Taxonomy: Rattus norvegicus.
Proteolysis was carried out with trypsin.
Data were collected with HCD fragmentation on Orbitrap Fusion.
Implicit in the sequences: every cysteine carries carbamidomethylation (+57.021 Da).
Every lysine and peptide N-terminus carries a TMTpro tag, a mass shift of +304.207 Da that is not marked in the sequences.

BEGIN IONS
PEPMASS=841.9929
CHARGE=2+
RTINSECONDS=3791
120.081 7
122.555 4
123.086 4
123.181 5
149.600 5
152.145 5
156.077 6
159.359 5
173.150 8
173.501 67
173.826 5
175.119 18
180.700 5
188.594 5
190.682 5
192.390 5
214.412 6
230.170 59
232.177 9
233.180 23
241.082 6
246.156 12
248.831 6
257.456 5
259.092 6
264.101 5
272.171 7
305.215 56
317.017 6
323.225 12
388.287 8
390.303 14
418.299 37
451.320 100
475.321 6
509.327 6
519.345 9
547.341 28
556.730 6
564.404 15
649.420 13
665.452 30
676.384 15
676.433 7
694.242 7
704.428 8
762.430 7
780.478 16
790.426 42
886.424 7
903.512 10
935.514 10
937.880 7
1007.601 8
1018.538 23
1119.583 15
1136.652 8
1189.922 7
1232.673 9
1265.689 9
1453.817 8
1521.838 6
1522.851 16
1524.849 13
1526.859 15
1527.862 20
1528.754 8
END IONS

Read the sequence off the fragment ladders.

The precursor is at m/z 841.9929, its charge is 2+, and its neutral mass is 1681.971 Da.

y series | from C-terminus | start H2O + H+ (19.018):
y1 451.320: +432.302 = K(+304.21)
y2 564.404: +113.084 = L/I
y3 665.452: +101.048 = T
y4 780.478: +115.026 = D
y6 1007.601: +227.123 = a gap consistent with A + R, or L/I + N, or Q + V
y7 1136.652: +129.051 = E
y8 1265.689: +129.037 = E
Spacing between the final y ion and MH+: 417.29 = L/I with the terminal +304.21

b series (read from the N-terminus; start 1.007, a proton):
b1 418.299: +417.292 = L/I with the terminal +304.21
b2 547.341: +129.042 = E
b3 676.384: +129.043 = E
b4 790.426: +114.042 = N
b5 903.512: +113.086 = L/I
b6 1018.538: +115.026 = D
b7 1119.583: +101.045 = T
b8 1232.673: +113.090 = L/I
Going from the last b ion to the whole peptide (MH+ minus water): 432.29 = K(+304.21)

The spectrum matches LEENIDTIK, whose calculated mass is 1681.975 Da. Note that the steps do not separate L from I.

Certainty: 99%
Peak labels: y1+ +K = 451.320 | y2+ +I = 564.404 | y3+ +T = 665.452 | y4+ +D = 780.478 | y6+ +NI = 1007.601 | y7+ +E = 1136.652 | y8+ +E = 1265.689 | b1+ +L = 418.299 | b2+ +E = 547.341 | b3+ +E = 676.384 | b4+ +N = 790.426 | b5+ +I = 903.512 | b6+ +D = 1018.538 | b7+ +T = 1119.583 | b8+ +I = 1232.673 | a1+ = 390.303 | a2+ = 519.345 | a4+ = 762.430 | internal EE-H2O = 241.082 | internal EE = 259.092 | whole tag = 305.215